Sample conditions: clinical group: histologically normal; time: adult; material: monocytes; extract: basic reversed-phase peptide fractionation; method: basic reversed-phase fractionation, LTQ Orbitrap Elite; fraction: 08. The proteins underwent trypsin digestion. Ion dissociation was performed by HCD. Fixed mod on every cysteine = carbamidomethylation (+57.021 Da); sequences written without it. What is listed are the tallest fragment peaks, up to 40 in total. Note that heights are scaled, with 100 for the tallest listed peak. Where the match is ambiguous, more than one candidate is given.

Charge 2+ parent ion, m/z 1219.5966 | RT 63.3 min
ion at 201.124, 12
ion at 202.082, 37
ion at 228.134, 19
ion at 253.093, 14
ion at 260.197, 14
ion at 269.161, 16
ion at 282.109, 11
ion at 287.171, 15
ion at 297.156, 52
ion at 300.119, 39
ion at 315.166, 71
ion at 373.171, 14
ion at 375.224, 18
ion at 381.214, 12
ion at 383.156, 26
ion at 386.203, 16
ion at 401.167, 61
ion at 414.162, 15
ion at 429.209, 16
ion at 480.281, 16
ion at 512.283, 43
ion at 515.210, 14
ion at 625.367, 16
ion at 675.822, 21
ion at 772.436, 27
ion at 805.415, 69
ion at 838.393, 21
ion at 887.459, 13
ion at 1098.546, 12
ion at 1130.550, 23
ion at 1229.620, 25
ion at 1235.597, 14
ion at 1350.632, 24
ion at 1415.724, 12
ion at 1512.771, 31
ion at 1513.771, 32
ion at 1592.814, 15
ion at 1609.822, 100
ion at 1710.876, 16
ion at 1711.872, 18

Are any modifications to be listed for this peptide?
Yes, carbamylation on the N-terminus.

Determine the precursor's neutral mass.
2437.179 Da, found by subtracting 1.00728 from the m/z and multiplying the difference by 2.

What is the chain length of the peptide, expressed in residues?
Its length is 22 residues.

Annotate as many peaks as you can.
y2 260.197
y3 375.224
y4 512.283
y5 625.367
y6 772.436
y7 887.459
y9 1130.550
y10 1229.620
y12 1415.724
y13 1512.771
y14 1609.822
y14++ 805.415
y15 1710.876
b2 202.082
b3 315.166
b4 429.209
b3-H2O 297.156
a3 287.171
int SL 201.124
int LN 228.134
int HD 253.093
int PSD-H2O 282.109
int PSD 300.119
int PPSV 381.214
int PSDT 401.167
int NPSD 414.162
int PPSVV 480.281
y13 iso1 1513.771
y15 iso1 1711.872

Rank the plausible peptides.
[Carbamyl]-ASLNPSDTPPSVVNEDFLHDLK
ID confidence: firm, 99%

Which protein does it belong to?
Alkyldihydroxyacetonephosphate synthase, peroxisomal (AGPS, O00116), residues 148 to 169.

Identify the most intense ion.
Ion: y14. m/z: 1609.822. Corresponds to the last 14 residues (PPSVVNEDFLHDLK), charge 1+.

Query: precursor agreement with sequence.
From the calculated m/z, 1219.5953, an error of +1.0 ppm follows.